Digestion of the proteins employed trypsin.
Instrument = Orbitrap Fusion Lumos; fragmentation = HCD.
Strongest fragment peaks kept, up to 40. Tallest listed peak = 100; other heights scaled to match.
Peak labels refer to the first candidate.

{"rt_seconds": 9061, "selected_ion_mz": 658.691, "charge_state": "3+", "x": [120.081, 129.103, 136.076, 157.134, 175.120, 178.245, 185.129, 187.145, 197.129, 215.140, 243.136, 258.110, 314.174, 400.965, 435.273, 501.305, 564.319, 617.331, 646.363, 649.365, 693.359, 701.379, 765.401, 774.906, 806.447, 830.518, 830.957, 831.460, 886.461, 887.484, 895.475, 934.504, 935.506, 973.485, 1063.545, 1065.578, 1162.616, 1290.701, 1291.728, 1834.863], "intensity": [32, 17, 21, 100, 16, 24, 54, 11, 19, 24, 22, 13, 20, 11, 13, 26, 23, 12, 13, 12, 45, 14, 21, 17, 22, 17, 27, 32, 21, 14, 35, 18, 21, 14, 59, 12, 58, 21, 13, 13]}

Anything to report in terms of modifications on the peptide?
No, none to report.

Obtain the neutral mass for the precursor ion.
Applying (m/z − 1.00728) × 3 yields 1973.051 Da.

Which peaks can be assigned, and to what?
175.120 [y1 +R], 435.273 [y3 +IF], 564.319 [y4 +E], 693.359 [y5 +E], 806.447 [y6 +L], 934.504 [y7 +Q], 1063.545 [y8 +E], 1162.616 [y9 +V], 1290.701 [y10 +K], 830.957 [y13²⁺ +IEQ], 895.475 [y14²⁺ +E], 185.129 [b2 +AI], 314.174 [b3 +E], 701.379 [y11-NH3²⁺], 765.401 [y12-H2O²⁺], 886.461 [y14-H2O²⁺], 157.134 [a2], 215.140 [int. IE-CO], 243.136 [int. IE], 258.110 [int. EQ], 120.081 [Imm-F], 831.460 [y13²⁺ M+1], 935.506 [y7 M+1]

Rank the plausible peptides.
AIEIEQKVEQLEEIFR
Match confidence: 0.99
Competing matches: none

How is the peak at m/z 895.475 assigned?
m/z 895.475 is labelled y14²⁺, which refers to the last 14 residues (EIEQKVEQLEEIFR), charge 2+.

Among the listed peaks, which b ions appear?
b2 and b3.

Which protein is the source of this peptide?
Vitellogenin-4 (vit-4, P18947), residues 323 to 338.